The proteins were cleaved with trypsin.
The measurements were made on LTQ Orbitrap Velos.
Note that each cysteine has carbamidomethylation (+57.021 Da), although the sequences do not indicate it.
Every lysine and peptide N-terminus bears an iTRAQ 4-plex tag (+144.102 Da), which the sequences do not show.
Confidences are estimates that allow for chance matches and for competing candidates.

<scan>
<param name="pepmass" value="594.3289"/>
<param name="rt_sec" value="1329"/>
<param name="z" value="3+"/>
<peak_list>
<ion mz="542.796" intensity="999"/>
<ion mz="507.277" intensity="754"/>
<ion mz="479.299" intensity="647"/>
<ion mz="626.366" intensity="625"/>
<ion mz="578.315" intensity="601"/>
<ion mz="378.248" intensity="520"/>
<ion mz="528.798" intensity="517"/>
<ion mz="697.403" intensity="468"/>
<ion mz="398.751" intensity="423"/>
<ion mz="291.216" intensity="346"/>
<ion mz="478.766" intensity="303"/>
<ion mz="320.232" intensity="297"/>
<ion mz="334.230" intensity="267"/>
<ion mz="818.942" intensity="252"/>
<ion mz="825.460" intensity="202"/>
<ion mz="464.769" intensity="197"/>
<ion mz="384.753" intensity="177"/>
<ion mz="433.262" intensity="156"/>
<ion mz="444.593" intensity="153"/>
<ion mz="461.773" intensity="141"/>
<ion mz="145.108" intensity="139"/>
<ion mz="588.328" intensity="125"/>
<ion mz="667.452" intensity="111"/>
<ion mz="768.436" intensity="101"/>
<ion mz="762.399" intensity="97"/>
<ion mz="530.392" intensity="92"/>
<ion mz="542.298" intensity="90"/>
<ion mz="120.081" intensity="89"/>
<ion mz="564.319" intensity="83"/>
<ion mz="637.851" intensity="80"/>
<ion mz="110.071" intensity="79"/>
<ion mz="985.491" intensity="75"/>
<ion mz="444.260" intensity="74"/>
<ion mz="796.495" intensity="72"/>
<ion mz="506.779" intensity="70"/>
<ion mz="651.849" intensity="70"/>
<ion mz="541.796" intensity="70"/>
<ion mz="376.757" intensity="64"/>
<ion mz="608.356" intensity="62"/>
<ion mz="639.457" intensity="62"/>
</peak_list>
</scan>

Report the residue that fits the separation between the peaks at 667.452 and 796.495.
Subtraction gives 129.043, which matches the residue mass of glutamate (E) (129.043).

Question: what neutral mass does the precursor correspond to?
The m/z less the proton mass (1.00728), all multiplied by 3, is 1779.965 Da.

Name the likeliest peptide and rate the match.
LKHECGAAFTSK [high, 99%]

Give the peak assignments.
| m/z | ion |
|---|---|
| 291.216 | y1 +K |
| 378.248 | y2 +S |
| 479.299 | y3 +T |
| 626.366 | y4 +F |
| 697.403 | y5 +A |
| 768.436 | y6 +A |
| 825.460 | y7 +G |
| 985.491 | y8 +C |
| 762.399 | y11^2+ +KHE |
| 530.392 | b2 +LK |
| 667.452 | b3 +H |
| 334.230 | b3^2+ |
| 796.495 | b4 +E |
| 398.751 | b4^2+ |
| 478.766 | b5^2+ +C |
| 507.277 | b6^2+ +G |
| 542.796 | b7^2+ +A |
| 578.315 | b8^2+ +A |
| 651.849 | b9^2+ +F |
| 608.356 | y4-H2O |
| 639.457 | a3 |
| 588.328 | parent-H2O^3+ |
| 110.071 | H immonium |
| 120.081 | F immonium |

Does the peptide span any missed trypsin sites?
The count is 1, after K2.

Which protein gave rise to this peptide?
Cullin-4A (CUL4A, Q13619), residues 479 to 490 (other genes whose proteins hold it: 1).

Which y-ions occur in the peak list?
y1, y2, y3, y4, y5, y6, y7, y8 and y11.